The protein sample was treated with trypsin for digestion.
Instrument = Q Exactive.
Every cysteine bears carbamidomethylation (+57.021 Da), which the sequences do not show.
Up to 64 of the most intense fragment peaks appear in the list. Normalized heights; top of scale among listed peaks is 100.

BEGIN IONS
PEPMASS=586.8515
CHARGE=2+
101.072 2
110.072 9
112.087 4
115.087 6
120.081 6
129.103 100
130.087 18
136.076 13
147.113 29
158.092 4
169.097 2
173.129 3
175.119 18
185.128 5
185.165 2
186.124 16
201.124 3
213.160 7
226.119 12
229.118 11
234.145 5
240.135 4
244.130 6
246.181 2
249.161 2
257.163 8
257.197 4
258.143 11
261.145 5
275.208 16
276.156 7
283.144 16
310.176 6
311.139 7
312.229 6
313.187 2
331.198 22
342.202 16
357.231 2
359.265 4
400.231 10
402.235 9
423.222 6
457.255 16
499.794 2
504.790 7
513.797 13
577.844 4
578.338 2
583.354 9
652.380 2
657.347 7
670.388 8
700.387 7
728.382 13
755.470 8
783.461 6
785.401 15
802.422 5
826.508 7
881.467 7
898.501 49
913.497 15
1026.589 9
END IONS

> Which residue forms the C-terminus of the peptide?
K, lysine.

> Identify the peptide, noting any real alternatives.
RILAESLDKK
Certainty: 99%
Also possible: none found

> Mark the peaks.
147.11,y1
275.21,y2
583.35,b5
670.39,b6
783.46,b7
898.50,b8
1026.59,b9
513.80,b9++
129.10,y1-H2O
130.09,y1-NH3
257.20,y2-H2O
499.79,y9-H2O++
652.38,b6-H2O
881.47,b8-NH3
504.79,b9-H2O++
577.84,parent-H2O++
578.34,parent-NH3++
112.09,imm. R-NH3

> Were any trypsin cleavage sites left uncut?
It contains 2, located after R1 and K9.